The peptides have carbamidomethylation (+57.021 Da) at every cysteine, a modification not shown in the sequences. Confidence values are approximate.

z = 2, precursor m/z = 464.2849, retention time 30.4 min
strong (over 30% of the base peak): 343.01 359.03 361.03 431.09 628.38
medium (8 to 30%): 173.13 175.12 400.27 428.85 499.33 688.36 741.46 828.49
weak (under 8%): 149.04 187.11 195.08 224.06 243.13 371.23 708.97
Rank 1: VSIEVPKR, 0.99
Modified residues: none | Mass error: +0.4 ppm | Cleavages seen: 6 of 7 | Organism: Mus musculus | Residues whose order the peaks leave open: P6-K7
Peak labels: y1 at 175.12 | y3 at 400.27 | y4 at 499.33 | y5 at 628.38 | y6 at 741.46 | y6^2+ at 371.23 | y7 at 828.49 | b2 at 187.11

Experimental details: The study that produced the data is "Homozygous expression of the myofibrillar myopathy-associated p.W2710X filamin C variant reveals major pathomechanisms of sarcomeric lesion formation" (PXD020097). The analysed material came from Mus musculus. The sample: material: soleus muscle fiber sarcoplasm, laser-microdissected; extract: tryptic digest. The digestion used trypsin. Mass spectrometer: Q Exactive.